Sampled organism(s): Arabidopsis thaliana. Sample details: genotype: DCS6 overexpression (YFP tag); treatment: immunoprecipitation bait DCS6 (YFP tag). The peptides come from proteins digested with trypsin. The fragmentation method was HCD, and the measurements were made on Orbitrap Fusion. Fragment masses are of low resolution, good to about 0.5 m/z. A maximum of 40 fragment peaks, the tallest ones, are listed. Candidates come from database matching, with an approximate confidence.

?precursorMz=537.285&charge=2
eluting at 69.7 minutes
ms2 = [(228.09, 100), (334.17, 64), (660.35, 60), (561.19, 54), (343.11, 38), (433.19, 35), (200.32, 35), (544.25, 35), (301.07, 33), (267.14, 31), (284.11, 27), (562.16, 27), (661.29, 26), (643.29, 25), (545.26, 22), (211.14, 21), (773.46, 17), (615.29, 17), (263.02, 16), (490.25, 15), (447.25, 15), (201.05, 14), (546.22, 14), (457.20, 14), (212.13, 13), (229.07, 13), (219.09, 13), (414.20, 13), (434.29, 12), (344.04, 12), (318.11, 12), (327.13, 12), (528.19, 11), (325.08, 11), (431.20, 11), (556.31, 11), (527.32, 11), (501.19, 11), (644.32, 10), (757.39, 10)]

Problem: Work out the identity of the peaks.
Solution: 301.07 is y(3)+, 414.20 is y(4)+, 228.09 is b(2)+, 343.11 is b(3)+, 490.25 is b(4)+, 561.19 is b(5)+, 660.35 is b(6)+, 773.46 is b(7)+, 284.11 is y(3)-NH3+, 211.14 is b(2)-NH3+, 325.08 is b(3)-H2O+, 643.29 is b(6)-NH3+, 528.19 is prec-H2O++, 562.16 is b(5)+ isotope, 644.32 is b(6)-NH3+ isotope, 661.29 is b(6)+ isotope

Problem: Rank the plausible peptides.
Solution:
1) NLDFAVINPA (secure)

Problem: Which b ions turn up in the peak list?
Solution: b2, b3, b4, b5, b6 and b7.

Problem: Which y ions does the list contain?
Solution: y3 and y4.